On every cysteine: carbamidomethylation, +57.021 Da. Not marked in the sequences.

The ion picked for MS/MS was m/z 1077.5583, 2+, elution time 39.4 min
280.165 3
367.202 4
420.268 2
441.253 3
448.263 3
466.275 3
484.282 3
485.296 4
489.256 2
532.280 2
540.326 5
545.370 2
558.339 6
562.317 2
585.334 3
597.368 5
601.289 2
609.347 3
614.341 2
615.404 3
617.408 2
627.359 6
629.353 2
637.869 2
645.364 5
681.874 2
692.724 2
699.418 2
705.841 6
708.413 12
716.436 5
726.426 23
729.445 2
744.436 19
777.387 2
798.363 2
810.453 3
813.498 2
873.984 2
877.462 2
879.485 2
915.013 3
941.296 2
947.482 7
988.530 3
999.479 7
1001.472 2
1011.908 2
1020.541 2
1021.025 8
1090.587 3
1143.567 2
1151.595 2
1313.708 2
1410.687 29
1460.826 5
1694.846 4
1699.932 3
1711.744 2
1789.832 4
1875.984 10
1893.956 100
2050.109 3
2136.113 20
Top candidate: LFPTVSVPSNLNYSEW[+31.9898]LR, probability 0.35
Precursor neutral mass: 2153.102 Da
Ion assignments:
mz,ion
441.25,b4-H2O
484.28,internal-PTVSV
489.26,y3-NH3
540.33,b5-H2O
558.34,b5
627.36,b6-H2O
645.36,b6
705.84,y11++
726.43,b7-H2O
744.44,b7
947.48,y16++
999.48,y7
1021.03,y17++
1410.69,y11
1893.96,y16

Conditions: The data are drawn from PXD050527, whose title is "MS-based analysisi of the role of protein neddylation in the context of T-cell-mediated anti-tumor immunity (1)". Taxonomy: Mus musculus. The sample: extract: SDS-PAGE lane, in-gel tryptic digest. Proteins were proteolysed with trypsin. Instrument | timsTOF Pro.